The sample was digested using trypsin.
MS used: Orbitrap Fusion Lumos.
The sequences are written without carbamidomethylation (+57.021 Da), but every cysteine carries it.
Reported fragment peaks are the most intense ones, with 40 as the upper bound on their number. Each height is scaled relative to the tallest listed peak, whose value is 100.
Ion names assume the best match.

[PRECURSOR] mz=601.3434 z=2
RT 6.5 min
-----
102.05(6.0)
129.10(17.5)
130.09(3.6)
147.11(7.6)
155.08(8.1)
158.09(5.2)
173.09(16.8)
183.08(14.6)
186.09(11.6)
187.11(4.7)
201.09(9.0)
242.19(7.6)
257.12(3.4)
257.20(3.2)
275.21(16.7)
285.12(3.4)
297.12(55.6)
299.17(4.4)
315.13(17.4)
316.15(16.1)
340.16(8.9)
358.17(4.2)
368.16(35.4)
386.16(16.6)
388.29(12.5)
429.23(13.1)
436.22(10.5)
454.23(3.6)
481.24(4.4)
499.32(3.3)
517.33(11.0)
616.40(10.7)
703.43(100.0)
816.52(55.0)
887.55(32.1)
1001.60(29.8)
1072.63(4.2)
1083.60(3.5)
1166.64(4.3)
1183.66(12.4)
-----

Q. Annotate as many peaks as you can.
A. 147.11 is y(1), 275.21 is y(2), 388.29 is y(3), 517.33 is y(4), 616.40 is y(5), 703.43 is y(6), 816.52 is y(7), 887.55 is y(8), 1001.60 is y(9), 1072.63 is y(10), 201.09 is b(2), 315.13 is b(3), 386.16 is b(4), 129.10 is y(1)-H2O, 130.09 is y(1)-NH3, 257.20 is y(2)-H2O, 499.32 is y(4)-H2O, 183.08 is b(2)-H2O, 297.12 is b(3)-H2O, 368.16 is b(4)-H2O, 481.24 is b(5)-H2O, 102.05 is a(1), 173.09 is a(2), 358.17 is a(4), 158.09 is internal AN-CO, 186.09 is internal AN, 187.11 is internal SV, 242.19 is internal LK, 257.12 is internal ANA, 299.17 is internal NAI, 316.15 is internal SVE, 429.23 is internal ISVE

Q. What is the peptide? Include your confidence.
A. EANAISVELKK
Probability: 99%
Other candidates: none in contention

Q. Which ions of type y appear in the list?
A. y1, y2, y3, y4, y5, y6, y7, y8, y9 and y10.

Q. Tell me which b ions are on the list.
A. b2, b3 and b4.

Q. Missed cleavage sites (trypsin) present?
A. The count is 1, after K10.